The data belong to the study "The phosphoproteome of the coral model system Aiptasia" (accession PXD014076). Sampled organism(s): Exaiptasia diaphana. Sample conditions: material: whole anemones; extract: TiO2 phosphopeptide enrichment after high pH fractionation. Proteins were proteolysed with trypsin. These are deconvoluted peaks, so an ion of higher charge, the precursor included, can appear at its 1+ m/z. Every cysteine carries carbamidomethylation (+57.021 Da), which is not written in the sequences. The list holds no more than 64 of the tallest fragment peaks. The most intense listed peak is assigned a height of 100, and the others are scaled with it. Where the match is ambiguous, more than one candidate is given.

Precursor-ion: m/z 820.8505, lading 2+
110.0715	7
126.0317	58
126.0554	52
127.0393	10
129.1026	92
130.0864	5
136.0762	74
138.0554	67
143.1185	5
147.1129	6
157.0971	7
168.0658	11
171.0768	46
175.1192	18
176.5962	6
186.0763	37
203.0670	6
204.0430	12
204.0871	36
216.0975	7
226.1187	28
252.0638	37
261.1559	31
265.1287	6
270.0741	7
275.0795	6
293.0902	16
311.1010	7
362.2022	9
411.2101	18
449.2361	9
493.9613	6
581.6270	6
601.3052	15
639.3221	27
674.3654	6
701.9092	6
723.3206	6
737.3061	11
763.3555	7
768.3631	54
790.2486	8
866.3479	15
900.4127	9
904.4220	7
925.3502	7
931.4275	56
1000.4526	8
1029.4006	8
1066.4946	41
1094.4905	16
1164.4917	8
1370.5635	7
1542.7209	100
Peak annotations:
129.1026,y1-H2O
136.0762,imm. Y
931.4275,b8-H3PO4
768.3631,b7-H3PO4
261.1559,y2
639.3221,b6-H3PO4
411.2101,b4-H3PO4
1094.4905,b9-H3PO4
866.3479,b7
737.3061,b6
362.2022,y3
449.2361,y4
1029.4006,b8
904.4220,y7
147.1129,y1
130.0864,y1-NH3
Best match: RANS(+79.97)LDEYYSTNK
Confidence: almost certain, 99%
Chemical formula: C66H102N19O28P | Calculated mass: 1639.6879 Da | Precursor error: -0.9 ppm | Share of listed intensity explained: 37% | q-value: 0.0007 | Protein's organism: Exaiptasia diaphana | Measured neutral mass: 1639.686 Da | Residues the ladder does not order: R1-D6